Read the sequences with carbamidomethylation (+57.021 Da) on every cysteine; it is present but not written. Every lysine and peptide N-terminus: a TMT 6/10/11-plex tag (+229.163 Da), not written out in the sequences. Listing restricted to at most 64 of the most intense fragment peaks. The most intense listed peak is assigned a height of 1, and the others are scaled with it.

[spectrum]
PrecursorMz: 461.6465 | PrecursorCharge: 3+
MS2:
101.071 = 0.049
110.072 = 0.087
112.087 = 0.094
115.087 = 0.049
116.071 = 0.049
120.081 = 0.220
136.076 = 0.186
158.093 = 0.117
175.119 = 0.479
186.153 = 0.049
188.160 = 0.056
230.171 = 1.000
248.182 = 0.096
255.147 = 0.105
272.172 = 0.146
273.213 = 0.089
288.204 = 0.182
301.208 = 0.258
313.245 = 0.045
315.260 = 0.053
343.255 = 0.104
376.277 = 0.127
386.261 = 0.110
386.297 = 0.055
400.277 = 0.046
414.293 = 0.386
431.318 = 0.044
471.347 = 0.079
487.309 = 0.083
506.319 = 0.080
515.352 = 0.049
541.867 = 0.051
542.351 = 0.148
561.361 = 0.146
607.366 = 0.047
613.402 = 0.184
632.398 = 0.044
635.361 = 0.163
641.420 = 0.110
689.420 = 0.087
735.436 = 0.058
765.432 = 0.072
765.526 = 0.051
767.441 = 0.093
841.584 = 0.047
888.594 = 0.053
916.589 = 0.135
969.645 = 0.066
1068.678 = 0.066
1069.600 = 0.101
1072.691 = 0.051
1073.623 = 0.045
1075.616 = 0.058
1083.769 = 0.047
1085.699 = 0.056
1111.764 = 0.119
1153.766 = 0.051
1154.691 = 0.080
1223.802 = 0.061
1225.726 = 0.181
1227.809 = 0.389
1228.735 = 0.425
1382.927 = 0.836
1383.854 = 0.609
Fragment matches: 175.119 y1 +R | 272.172 y2 +P | 841.584 y5 +VLK | 969.645 y6 +Q | 541.867 y7++ +L | 301.208 b1 +A | 414.293 b2 +L | 542.351 b3 +Q | 641.420 b4 +V | 1111.764 b6 +LK | 158.093 y1-NH3 | 255.147 y2-NH3 | 273.213 a1 | 386.297 a2 | 1083.769 a6 | 1382.927 prec | 101.071 Q immonium | 112.087 R-NH3 immonium | 230.171 intact tag
Leading candidate: ALQVLKPR (confident)
Formula: C58[13C]8H117N15[15N]2O14 | Mass error: +0.1 ppm | Matched intensity: 45% | From protein: Glycerophosphodiester phosphodiesterase 1 (GDE1, Q9NZC3) | Taxon: Homo sapiens | Precursor neutral mass: 1381.918 Da

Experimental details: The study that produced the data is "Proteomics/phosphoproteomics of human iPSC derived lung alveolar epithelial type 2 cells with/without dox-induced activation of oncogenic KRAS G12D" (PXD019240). The biological source of the sample is Homo sapiens. Conditions of this sample: strain: iPSC line with NKX2-1 GFP and SFTPC tdTomato reporters; material: iPSC-derived alveolar epithelial type 2 cells; genotype: doxycycline-inducible KRAS G12D in AAVS1; extract: whole proteome; tmt mix: doxycycline vs vehicle. The protease here was trypsin. Acquisition was done on Q Exactive HF-X. Processing: isotope clusters collapsed and converted to charge 1; other peaks left as measured.